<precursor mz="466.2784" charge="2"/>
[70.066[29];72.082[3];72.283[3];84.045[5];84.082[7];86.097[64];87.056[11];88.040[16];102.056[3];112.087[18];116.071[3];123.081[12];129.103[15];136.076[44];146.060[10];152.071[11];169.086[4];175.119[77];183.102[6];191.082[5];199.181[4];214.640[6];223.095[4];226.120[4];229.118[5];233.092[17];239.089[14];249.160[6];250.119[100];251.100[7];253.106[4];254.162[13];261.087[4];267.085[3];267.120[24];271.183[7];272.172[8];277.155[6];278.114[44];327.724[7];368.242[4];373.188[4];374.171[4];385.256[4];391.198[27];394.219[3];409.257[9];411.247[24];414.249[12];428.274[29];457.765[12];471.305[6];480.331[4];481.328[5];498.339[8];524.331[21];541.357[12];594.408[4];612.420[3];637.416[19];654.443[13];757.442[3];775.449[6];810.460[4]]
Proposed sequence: NYLLPRR
Reliability: very strong, 99%
Other candidates: n/a
Molecular formula: C42H70N14O10; Monoisotopic mass: 930.5399 Da; Bonds covered: 5 of 6; Protein: Large ribosomal subunit protein bL9 (rplI, A0A0K2G6G8); Location: 28-34; Species: Nitrospira moscoviensis
What each peak is:
70.07  immonium P
86.10  immonium L/I
87.06  a1
112.09  immonium R-NH3
136.08  immonium Y
175.12  y1
249.16  int YL-CO
250.12  a2
254.16  int PR
261.09  b2-NH3
271.18  y4 2+
277.16  int YL
278.11  b2
327.72  y5 2+
373.19  b3-H2O
374.17  b3-NH3
391.20  b3
409.26  y6 2+
411.25  y3-NH3
428.27  y3
457.77  parent-NH3 2+
480.33  int LLPR
524.33  y4-NH3
541.36  y4
637.42  y5-NH3
654.44  y5
757.44  b6

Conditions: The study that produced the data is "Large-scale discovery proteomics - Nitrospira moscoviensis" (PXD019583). The sample material stems from Nitrospira moscoviensis. Sample conditions: strain: M-1; genome: NZ_CP011801.1; material: cells; medium: NOB mineral salts medium with nitrite; setting: membrane bioreactor, steady state; extract: membrane protein fraction (DDM solubilised). Digested with trypsin. The mass spectrometer used for acquisition was Q Exactive.